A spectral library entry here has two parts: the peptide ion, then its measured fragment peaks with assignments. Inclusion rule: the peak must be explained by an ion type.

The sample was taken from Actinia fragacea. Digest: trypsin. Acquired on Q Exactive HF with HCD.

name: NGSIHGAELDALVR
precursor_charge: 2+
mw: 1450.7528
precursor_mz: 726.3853
masses: [110.072,172.072,175.119,195.088,231.109,241.094,259.104,354.178,458.309,481.252,509.247,540.794,566.270,573.336,597.334,640.850,669.363,686.421,717.373,717.873,815.465,886.499,943.521,994.458,1080.580,1193.668]
heights: [482,121,224,76,60,265,193,130,343,109,195,649,53,60,56,62,77,97,72,262,119,169,999,58,528,60]
ann: ["imm(H)","b(2)","y(1)","internal HG","a(3)","b(3)-18","b(3)","b(4)-18","y(4)","a(5)","b(5)","y(10)^2","b(6)","y(5)","y(11)^2","y(12)^2","y(13)^2","y(6)","precursor-18^2","precursor-17^2","y(7)","y(8)","y(9)","b(10)","y(10)","y(11)"]
Estimated probability: 99%

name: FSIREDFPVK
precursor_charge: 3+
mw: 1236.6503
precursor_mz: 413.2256
masses: [102.056,120.081,129.103,130.087,147.113,169.134,173.129,183.113,197.129,201.124,207.113,235.108,246.181,343.234,357.225,374.686,490.302,502.282,514.263,545.798,748.362,895.429]
heights: [12,999,110,116,170,35,20,13,22,43,57,24,23,46,11,14,47,46,31,143,237,31]
ann: ["imm(E)","imm(F)","y(1)-18","y(1)-17","y(1)","internal PV-28","internal SI-28","internal SI-18","internal PV","internal SI","a(2)","b(2)","y(2)","y(3)","internal SIR","b(6)^2","y(4)","y(8)^2","internal IRED","y(9)^2","b(6)","b(7)"]
Estimated probability: 99%

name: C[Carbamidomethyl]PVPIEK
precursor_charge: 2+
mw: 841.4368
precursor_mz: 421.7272
masses: [102.056,129.103,130.087,133.043,147.113,169.134,183.150,197.129,211.145,215.139,230.096,243.134,243.650,258.091,258.145,276.156,339.149,340.187,341.711,357.159,389.239,412.721,454.214,468.282,486.292,567.295,585.361,678.327,682.413]
heights: [182,500,285,423,404,207,143,178,122,253,84,76,46,105,217,288,59,202,138,508,57,170,67,46,999,49,239,40,207]
ann: ["imm(E)","y(1)-18","y(1)-17","a(1)","y(1)","internal PV-28","internal PI-28","internal PV","internal PI","internal IE-28","a(2)","internal IE","y(4)^2","b(2)","y(2)-18","y(2)","b(3)-18","internal PIE","y(6)^2","b(3)","y(3)","precursor-18^2","b(4)","y(4)-18","y(4)","b(5)","y(5)","b(6)-18","y(6)"]
Estimated probability: 99%